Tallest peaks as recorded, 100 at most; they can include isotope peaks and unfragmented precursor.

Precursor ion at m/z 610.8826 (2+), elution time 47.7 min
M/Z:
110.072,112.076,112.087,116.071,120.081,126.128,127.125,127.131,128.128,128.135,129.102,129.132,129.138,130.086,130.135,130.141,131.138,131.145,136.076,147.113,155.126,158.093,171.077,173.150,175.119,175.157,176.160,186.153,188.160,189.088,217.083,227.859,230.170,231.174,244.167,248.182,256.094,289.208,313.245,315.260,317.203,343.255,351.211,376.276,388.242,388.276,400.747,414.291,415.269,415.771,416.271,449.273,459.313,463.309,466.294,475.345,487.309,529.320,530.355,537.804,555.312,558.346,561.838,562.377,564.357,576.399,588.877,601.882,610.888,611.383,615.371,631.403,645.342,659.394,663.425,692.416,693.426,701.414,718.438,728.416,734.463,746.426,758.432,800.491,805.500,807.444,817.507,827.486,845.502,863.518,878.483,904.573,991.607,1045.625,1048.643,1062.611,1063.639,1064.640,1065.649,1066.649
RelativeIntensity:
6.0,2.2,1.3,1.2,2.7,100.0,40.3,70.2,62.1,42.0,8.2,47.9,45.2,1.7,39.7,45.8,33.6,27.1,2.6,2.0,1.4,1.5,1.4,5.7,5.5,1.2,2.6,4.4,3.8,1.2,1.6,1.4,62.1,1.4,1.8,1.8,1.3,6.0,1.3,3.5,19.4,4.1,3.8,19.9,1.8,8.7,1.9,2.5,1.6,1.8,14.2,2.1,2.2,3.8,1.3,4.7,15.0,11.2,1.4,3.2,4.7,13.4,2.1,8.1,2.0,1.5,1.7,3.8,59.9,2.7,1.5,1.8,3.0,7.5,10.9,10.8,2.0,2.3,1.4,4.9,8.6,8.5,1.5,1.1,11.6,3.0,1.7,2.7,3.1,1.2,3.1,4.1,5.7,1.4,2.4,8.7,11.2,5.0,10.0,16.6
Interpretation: (+229.16)-SVAATSVK(+229.16) (99%)
Matched intensity: 80% | Cleavages seen: 7 of 7 | Protein: Cytokine-like nuclear factor N-PAC (Ndf, Q8T079) | Residues: 202-209 | Observed mass: 1219.751 Da | Order taken from the database: none
Fragment matches:
* 126.128 = reporter
* 127.131 = reporter
* 128.128 = reporter
* 230.170 = tag ion
* 610.888 = precursor++
* 129.132 = reporter
* 130.141 = reporter
* 129.138 = reporter
* 128.135 = reporter
* 127.125 = reporter
* 130.135 = reporter
* 131.138 = reporter
* 131.145 = reporter
* 376.276 = y1+
* 317.203 = b1+
* 487.309 = b3+
* 416.271 = b2+
* 558.346 = b4+
* 805.500 = y6+
* 663.425 = y4+
* 388.276 = a2+
* 734.463 = y5+
* 746.426 = b6+
* 562.377 = y3+
* 659.394 = b5+
* 289.208 = a1+
* 728.416 = b6-H2O+
* 475.345 = y2+
* 904.573 = y7+
* 601.882 = precursor-H2O++
* 845.502 = b7+
* 827.486 = b7-H2O+
* 459.313 = a3+
* 631.403 = a5+
* 530.355 = a4+
* 231.174 = tag ion iso1

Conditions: Sample: Drosophila melanogaster. iPOND (isolation of proteins on nascent DNA) coupled to TMT quantitative proteomics was used to identify replication fork-associated proteins in post-MZT Drosophila embryos and cultured S2 cells. EdU pulse-labelled samples were compared with thymidine chase controls across biological replicates multiplexed in one TMT experiment per system. Experimental condition: extract: iPOND streptavidin pull-down of EdU-labelled nascent chromatin; multiplexed conditions: EdU pulse and thymidine chase replicates. Digest: trypsin. Method used for fragmentation: HCD.